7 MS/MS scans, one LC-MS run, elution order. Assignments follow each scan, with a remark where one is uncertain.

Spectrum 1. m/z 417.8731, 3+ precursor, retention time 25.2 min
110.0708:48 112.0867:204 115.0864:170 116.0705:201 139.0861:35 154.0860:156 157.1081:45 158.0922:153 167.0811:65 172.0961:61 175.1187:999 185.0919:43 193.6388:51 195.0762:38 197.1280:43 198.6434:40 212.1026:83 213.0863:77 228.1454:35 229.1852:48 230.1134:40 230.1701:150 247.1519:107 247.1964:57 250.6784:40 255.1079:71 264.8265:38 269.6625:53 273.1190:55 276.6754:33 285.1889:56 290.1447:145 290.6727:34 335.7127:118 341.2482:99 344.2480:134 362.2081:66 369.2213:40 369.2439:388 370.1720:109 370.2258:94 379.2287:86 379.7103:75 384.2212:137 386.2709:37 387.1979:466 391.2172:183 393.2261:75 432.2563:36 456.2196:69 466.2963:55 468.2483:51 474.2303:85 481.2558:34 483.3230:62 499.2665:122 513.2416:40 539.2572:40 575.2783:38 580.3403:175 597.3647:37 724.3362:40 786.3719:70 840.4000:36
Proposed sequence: [TMT6plex]-RPNTS[Phospho]PDR
Confidence in the match: low, 60%
Not ruled out: [TMT6plex]-RPNT[Phospho]SPDR (low, 40%)
Too few site-determining ions to place the modification firmly.
From protein: Zinc finger CCCH domain-containing protein 18 (ZC3H18, Q86VM9); Position in protein: 848-855
Annotation (best match):
| m/z | ion |
|---|---|
| 175.1187 | y1 |
| 290.1447 | y2 |
| 387.1979 | y3 |
| 386.2709 | b1 |
| 193.6388 | b1(2+) |
| 483.3230 | b2 |
| 597.3647 | b3 |
| 157.1081 | y1-H2O |
| 158.0922 | y1-NH3 |
| 273.1190 | y2-NH3 |
| 370.1720 | y3-NH3 |
| 456.2196 | y4-H3PO4 |
| 466.2963 | b2-NH3 |
| 580.3403 | b3-NH3 |
| 290.6727 | b3-NH3(2+) |
| 384.2212 | b5-H3PO4(2+) |
| 112.0867 | R-NH3 immonium |
| 230.1701 | tag ion |

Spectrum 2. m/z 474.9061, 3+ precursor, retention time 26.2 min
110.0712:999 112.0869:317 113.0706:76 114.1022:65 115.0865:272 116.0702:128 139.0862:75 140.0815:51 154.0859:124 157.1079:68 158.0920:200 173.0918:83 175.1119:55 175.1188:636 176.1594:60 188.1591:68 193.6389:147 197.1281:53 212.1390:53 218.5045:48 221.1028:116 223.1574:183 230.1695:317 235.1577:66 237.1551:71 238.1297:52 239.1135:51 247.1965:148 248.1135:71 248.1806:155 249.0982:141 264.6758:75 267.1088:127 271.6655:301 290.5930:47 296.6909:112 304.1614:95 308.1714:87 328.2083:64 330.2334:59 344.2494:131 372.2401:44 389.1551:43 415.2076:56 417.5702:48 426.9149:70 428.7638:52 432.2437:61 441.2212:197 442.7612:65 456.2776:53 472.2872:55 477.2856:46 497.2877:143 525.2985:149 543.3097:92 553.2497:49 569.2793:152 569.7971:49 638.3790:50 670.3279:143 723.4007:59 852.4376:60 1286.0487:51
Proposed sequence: [TMT6plex]-RSS[Phospho]LTQHER
Confidence in the match: high, 95%
Not ruled out: none
Mods: a TMT 6/10/11-plex tag on the N-terminus and phosphorylation on S3; Calculated mass: 1421.6979 Da; Error: -1.0 ppm; Bond coverage: 7 of 8; From protein: Zinc finger protein 90 homolog (ZFP90, Q8TF47); Position in protein: 537-545
Annotation:
| m/z | ion |
|---|---|
| 175.1188 | y1 |
| 304.1614 | y2 |
| 441.2212 | y3 |
| 569.2793 | y4 |
| 670.3279 | y5 |
| 193.6389 | b1(2+) |
| 237.1551 | b2(2+) |
| 157.1079 | y1-H2O |
| 158.0920 | y1-NH3 |
| 852.4376 | y7-H3PO4 |
| 456.2776 | b2-NH3 |
| 271.6655 | b3-H3PO4(2+) |
| 328.2083 | b4-H3PO4(2+) |
| 442.7612 | b6-H3PO4(2+) |
| 239.1135 | internal HE-CO |
| 249.0982 | internal HE-H2O |
| 267.1088 | internal HE |
| 110.0712 | H immonium |
| 112.0869 | R-NH3 immonium |
| 230.1695 | tag ion |

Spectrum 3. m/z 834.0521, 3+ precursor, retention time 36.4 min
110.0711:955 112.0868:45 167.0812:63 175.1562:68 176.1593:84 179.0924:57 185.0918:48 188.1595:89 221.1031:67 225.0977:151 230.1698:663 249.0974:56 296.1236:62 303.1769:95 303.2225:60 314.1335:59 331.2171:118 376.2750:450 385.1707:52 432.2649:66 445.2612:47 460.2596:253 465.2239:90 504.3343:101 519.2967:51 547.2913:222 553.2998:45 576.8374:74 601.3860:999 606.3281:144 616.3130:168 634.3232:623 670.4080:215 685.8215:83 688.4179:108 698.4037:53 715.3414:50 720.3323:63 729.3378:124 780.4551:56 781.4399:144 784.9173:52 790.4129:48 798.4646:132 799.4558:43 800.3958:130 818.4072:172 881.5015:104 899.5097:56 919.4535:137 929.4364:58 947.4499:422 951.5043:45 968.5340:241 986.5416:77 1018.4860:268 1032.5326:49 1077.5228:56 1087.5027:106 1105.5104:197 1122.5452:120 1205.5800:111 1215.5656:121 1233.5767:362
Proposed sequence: [TMT6plex]-TESSPSEASQHSM[Oxidation]QS[Phospho]PQK[TMT6plex]
Confidence in the match: moderate, 70%
Not ruled out: [TMT6plex]-TESSPSEASQHS[Phospho]M[Oxidation]QSPQK[TMT6plex] (very low, 30%)
Too few site-determining ions to place the modification firmly.
From protein: Sex comb on midleg-like protein 2 (SCML2, Q9UQR0); Position in protein: 253-270
Annotation (best match):
| m/z | ion |
|---|---|
| 376.2750 | y1 |
| 504.3343 | y2 |
| 601.3860 | y3 |
| 331.2171 | b1 |
| 460.2596 | b2 |
| 547.2913 | b3 |
| 634.3232 | b4 |
| 818.4072 | b6 |
| 947.4499 | b7 |
| 1018.4860 | b8 |
| 1105.5104 | b9 |
| 1233.5767 | b10 |
| 685.8215 | b11(2+) |
| 729.3378 | b12(2+) |
| 670.4080 | y4-H3PO4 |
| 798.4646 | y5-H3PO4 |
| 1032.5326 | y7-H3PO4 |
| 616.3130 | b4-H2O |
| 800.3958 | b6-H2O |
| 929.4364 | b7-H2O |
| 1087.5027 | b9-H2O |
| 1215.5656 | b10-H2O |
| 720.3323 | b12-H2O(2+) |
| 303.2225 | a1 |
| 432.2649 | a2 |
| 519.2967 | a3 |
| 606.3281 | a4 |
| 790.4129 | a6 |
| 919.4535 | a7 |
| 1077.5228 | a9 |
| 1205.5800 | a10 |
| 167.0812 | internal SP-H2O |
| 185.0918 | internal SP |
| 225.0977 | internal HS |
| 296.1236 | internal PSE-H2O |
| 314.1335 | internal PSE |
| 385.1707 | internal PSEA |
| 110.0711 | H immonium |
| 230.1698 | tag ion |

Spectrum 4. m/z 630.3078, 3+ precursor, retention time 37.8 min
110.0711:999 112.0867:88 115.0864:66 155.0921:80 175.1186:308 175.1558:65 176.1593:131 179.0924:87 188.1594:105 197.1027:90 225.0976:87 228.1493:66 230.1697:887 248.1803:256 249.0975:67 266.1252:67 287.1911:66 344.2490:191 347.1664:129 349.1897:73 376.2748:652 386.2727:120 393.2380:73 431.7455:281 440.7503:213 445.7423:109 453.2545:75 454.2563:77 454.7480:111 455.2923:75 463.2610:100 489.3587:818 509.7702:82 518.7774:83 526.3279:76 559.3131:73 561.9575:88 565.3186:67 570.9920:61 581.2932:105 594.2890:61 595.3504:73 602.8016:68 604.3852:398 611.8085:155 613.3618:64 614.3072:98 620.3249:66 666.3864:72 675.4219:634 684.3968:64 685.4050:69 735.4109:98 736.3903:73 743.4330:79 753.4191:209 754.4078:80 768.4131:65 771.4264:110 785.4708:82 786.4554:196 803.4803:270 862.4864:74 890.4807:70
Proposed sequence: [TMT6plex]-RS[Phospho]ASAS[Phospho]HQADIK[TMT6plex]
Confidence in the match: low, 55%
Not ruled out: [TMT6plex]-RS[Phospho]AS[Phospho]ASHQADIK[TMT6plex] (very low, 35%); [TMT6plex]-RSAS[Phospho]AS[Phospho]HQADIK[TMT6plex] (very low, 5%)
Too few site-determining ions to place the modification firmly.
From protein: Delta(14)-sterol reductase LBR (LBR, Q14739); Position in protein: 96-107
Annotation (best match):
| m/z | ion |
|---|---|
| 376.2748 | y1 |
| 489.3587 | y2 |
| 604.3852 | y3 |
| 675.4219 | y4 |
| 803.4803 | y5 |
| 386.2727 | b1 |
| 785.4708 | y5-H2O |
| 786.4554 | y5-NH3 |
| 393.2380 | y5-H2O(2+) |
| 455.2923 | b2-H3PO4 |
| 228.1493 | b2-H3PO4(2+) |
| 526.3279 | b3-H3PO4 |
| 613.3618 | b4-H3PO4 |
| 347.1664 | b4-H2O(2+) |
| 684.3968 | b5-H3PO4 |
| 266.1252 | internal HQ |
| 110.0711 | H immonium |
| 112.0867 | R-NH3 immonium |
| 230.1697 | tag ion |

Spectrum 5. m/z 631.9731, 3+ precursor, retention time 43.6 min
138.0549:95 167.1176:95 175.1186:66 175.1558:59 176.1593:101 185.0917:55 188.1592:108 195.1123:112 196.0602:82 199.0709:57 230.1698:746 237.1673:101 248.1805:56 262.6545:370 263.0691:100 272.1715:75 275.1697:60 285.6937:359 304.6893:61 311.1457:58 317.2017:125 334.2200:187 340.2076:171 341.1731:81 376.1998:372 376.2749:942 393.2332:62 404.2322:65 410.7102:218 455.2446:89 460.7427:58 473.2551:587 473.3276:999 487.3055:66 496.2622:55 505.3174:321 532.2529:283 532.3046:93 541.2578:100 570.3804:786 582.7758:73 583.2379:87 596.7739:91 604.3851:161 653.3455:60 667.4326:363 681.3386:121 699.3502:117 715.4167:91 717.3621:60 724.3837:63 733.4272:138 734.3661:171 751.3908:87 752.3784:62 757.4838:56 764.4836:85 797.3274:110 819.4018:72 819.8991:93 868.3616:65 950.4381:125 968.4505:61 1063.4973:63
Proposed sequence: [TMT6plex]-SSS[Phospho]PEAM[Oxidation]DPPPPK[TMT6plex]
Confidence in the match: very high, 98%
Not ruled out: none
Mods: a TMT 6/10/11-plex tag on the N-terminus, phosphorylation on S3, oxidation on M7 and a TMT 6/10/11-plex tag on K13; Calculated mass: 1892.8997 Da; Error: -1.2 ppm; Bond coverage: 9 of 12; From protein: Zinc finger protein 580 (ZNF580, Q9UK33); Position in protein: 13-25
Annotation:
| m/z | ion |
|---|---|
| 376.2749 | y1 |
| 473.3276 | y2 |
| 237.1673 | y2(2+) |
| 570.3804 | y3 |
| 285.6937 | y3(2+) |
| 667.4326 | y4 |
| 334.2200 | y4(2+) |
| 764.4836 | y5 |
| 317.2017 | b1 |
| 404.2322 | b2 |
| 797.3274 | b5 |
| 868.3616 | b6 |
| 473.2551 | b3-H3PO4 |
| 699.3502 | b5-H3PO4 |
| 167.1176 | internal PP-CO |
| 195.1123 | internal PP |
| 263.0691 | internal M[Oxidation]D |
| 230.1698 | tag ion |

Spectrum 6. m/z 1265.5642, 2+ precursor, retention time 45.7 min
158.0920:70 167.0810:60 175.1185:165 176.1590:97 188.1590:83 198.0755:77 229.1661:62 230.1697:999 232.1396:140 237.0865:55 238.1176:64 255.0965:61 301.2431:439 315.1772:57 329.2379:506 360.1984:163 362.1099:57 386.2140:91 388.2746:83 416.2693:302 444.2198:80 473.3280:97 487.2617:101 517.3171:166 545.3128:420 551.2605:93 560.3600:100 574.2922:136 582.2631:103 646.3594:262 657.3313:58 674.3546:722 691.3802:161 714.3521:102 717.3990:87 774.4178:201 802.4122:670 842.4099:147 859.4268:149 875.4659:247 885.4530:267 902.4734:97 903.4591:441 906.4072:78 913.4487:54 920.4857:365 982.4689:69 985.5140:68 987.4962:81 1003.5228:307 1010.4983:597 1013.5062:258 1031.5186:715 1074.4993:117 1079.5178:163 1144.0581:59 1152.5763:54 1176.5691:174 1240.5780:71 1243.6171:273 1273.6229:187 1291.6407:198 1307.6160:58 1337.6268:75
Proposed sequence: [TMT6plex]-VSEEQTQPPS[Phospho]PAGAGM[Oxidation]STAM[Oxidation]GR
Confidence in the match: moderate, 65%
Not ruled out: [TMT6plex]-VSEEQTQPPSPAGAGM[Oxidation]S[Phospho]TAM[Oxidation]GR (very low, 20%)
Too few site-determining ions to place the modification firmly.
From protein: Gamma-interferon-inducible protein 16 (IFI16, Q16666); Position in protein: 144-165
Annotation (best match):
| m/z | ion |
|---|---|
| 175.1185 | y1 |
| 232.1396 | y2 |
| 551.2605 | y5 |
| 329.2379 | b1 |
| 416.2693 | b2 |
| 545.3128 | b3 |
| 674.3546 | b4 |
| 802.4122 | b5 |
| 903.4591 | b6 |
| 1031.5186 | b7 |
| 158.0920 | y1-NH3 |
| 315.1772 | y3-CH4SO |
| 386.2140 | y4-CH4SO |
| 487.2617 | y5-CH4SO |
| 574.2922 | y6-CH4SO |
| 906.4072 | y10-CH4SO |
| 1074.4993 | y12-CH4SO |
| 885.4530 | b6-H2O |
| 1013.5062 | b7-H2O |
| 301.2431 | a1 |
| 388.2746 | a2 |
| 517.3171 | a3 |
| 646.3594 | a4 |
| 774.4178 | a5 |
| 875.4659 | a6 |
| 1003.5228 | a7 |
| 362.1099 | internal PPS[Phospho] |
| 230.1697 | tag ion |

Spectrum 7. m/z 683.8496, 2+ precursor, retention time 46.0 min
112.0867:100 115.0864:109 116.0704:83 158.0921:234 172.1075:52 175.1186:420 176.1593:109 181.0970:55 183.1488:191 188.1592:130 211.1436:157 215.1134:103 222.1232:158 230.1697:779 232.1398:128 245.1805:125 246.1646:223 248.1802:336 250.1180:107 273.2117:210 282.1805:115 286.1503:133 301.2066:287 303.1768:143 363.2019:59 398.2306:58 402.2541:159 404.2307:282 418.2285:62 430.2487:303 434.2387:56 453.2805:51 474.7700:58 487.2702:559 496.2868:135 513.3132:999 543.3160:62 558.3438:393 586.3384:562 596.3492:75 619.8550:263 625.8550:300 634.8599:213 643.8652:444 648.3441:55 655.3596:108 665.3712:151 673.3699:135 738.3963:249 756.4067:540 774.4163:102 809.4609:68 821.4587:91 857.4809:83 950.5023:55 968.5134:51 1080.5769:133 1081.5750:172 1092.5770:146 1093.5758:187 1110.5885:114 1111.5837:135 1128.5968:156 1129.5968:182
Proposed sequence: [TMT6plex]-AEGVST[Phospho]PLAGR
Confidence in the match: very high, 99%
Not ruled out: none
Mods: a TMT 6/10/11-plex tag on the N-terminus and phosphorylation on T6; Calculated mass: 1365.6856 Da; Error: -0.7 ppm; Bond coverage: 9 of 10; From protein: Protein PML (PML, P29590); Position in protein: 862-872
Annotation:
| m/z | ion |
|---|---|
| 175.1186 | y1 |
| 232.1398 | y2 |
| 303.1768 | y3 |
| 513.3132 | y5 |
| 301.2066 | b1 |
| 430.2487 | b2 |
| 487.2702 | b3 |
| 586.3384 | b4 |
| 673.3699 | b5 |
| 158.0921 | y1-NH3 |
| 215.1134 | y2-NH3 |
| 286.1503 | y3-NH3 |
| 496.2868 | y5-NH3 |
| 596.3492 | y6-H3PO4 |
| 968.5134 | y10-H3PO4 |
| 655.3596 | b5-H2O |
| 756.4067 | b6-H3PO4 |
| 273.2117 | a1 |
| 402.2541 | a2 |
| 558.3438 | a4 |
| 634.8599 | precursor-H3PO4(2+) |
| 183.1488 | internal PL-CO |
| 211.1436 | internal PL |
| 282.1805 | internal PLA |
| 112.0867 | R-NH3 immonium |
| 230.1697 | tag ion |

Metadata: Derived from Homo sapiens. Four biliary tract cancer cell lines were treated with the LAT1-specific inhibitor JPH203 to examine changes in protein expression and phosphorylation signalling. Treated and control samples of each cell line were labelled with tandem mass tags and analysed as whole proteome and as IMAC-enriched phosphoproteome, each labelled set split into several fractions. The proteins underwent trypsin digestion. MS used: Q Exactive.